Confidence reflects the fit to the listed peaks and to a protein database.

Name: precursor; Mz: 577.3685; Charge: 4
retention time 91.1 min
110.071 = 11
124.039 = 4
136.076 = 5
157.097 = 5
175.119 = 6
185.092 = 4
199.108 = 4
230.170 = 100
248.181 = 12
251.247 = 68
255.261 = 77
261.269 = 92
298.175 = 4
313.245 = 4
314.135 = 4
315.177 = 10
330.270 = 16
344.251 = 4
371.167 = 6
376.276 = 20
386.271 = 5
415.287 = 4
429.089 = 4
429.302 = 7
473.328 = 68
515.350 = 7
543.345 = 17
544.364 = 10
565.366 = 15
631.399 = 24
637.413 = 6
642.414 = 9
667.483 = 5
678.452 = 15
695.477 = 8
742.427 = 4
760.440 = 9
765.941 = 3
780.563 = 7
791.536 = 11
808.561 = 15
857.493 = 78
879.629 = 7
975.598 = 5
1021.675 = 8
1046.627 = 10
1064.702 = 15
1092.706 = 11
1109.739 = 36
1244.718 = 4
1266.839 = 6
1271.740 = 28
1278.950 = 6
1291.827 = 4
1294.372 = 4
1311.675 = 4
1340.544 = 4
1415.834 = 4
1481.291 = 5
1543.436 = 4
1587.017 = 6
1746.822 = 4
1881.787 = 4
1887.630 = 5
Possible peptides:
1. [+229.1629]-RPVLLVNAK[+229.1629]PESAPK[+229.1629] (high)
Modifications: a TMT 6/10/11-plex tag on the N-terminus, a TMT 6/10/11-plex tag on K9 and a TMT 6/10/11-plex tag on K15 | Chemical formula: C97[13C]12H187N24[15N]3O26 | Theoretical neutral mass: 2305.4454 Da | Precursor mass error: -0.2 ppm | Share of listed intensity explained: 46% | Bond coverage: 11 of 14 | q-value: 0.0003 | Protein: EDR1/CTR1/ARMC3-like peptidase-like domain-containing protein (MGAL_10B053277, A0A8B6FWK6) | Position in protein: 642-656 | Protein's organism: Mytilus galloprovincialis | Observed mass: 2305.445 Da
Fragment annotation: 230.170 is whole tag, 857.493 is y6, 473.328 is y2, 631.399 is y4, 376.276 is y1, 543.345 is int(NAK[+229.1629]), 808.561 is b5, 678.452 is b4-NH3, 565.366 is b3-NH3, 791.536 is b5-NH3, 1092.706 is b8, 544.364 is y3, 760.440 is y5, 642.414 is int(VNAK[+229.1629]), 695.477 is b4, 1021.675 is b7, 780.563 is a5, 667.483 is a4, 386.271 is b1, 742.427 is y5-H2O, 314.135 is int(PES)

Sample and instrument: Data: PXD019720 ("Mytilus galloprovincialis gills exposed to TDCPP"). Sample organism: Mytilus galloprovincialis. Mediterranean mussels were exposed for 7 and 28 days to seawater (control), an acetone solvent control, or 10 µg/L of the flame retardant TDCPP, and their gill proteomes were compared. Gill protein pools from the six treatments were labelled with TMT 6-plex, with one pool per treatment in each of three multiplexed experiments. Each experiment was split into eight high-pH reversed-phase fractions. The sample: run type: fraction series; material: gills; mixed conditions: control, solvent control (acetone) and TDCPP 10 µg/L at 7 and 28 days; extract: high pH reversed-phase peptide fraction; fraction: fraction 8. Digestion of the proteins employed trypsin. The spectra were recorded on LTQ Orbitrap Elite.